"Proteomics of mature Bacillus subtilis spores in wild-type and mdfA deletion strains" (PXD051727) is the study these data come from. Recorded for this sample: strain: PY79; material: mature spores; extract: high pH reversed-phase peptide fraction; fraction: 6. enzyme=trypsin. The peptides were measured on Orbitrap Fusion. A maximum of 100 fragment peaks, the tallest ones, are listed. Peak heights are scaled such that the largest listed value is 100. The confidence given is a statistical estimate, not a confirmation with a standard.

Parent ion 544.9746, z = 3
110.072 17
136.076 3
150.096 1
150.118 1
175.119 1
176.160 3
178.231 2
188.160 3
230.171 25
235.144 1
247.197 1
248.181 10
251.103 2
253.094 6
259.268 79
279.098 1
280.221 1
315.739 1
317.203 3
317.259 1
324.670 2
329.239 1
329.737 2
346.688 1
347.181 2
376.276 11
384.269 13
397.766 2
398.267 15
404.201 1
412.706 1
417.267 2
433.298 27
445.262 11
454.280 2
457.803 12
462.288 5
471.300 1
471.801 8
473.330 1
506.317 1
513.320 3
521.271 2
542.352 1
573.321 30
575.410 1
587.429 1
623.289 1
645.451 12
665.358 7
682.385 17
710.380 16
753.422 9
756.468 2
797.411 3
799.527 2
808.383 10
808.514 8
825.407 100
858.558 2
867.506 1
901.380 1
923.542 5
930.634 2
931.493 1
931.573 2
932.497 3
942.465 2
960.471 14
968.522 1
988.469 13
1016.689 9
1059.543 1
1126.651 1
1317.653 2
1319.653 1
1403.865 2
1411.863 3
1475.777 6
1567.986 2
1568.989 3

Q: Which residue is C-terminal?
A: Lysine, i.e. K.

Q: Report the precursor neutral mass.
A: Take the m/z, subtract 1.00728, multiply what remains by 3, and you get 1631.902 Da.

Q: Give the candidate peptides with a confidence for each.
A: [TMT6plex]-SQQHDYVIGK[TMT6plex] (confidence 0.99)

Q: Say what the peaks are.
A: 376.276 y1+, 433.298 y2+, 645.451 y4+, 808.514 y5+, 923.542 y6+, 317.203 b1+, 445.262 b2+, 573.321 b3+, 710.380 b4+, 825.407 b5+, 988.469 b6+, 346.688 b4-H2O++, 347.181 b4-NH3++, 808.383 b5-NH3+, 404.201 b5-H2O++, 417.267 a2+, 682.385 a4+, 797.411 a5+, 960.471 a6+, 251.103 DY-CO internal, 253.094 HD internal, 279.098 DY internal, 110.072 imm(H), 136.076 imm(Y), 230.171 cleaved tag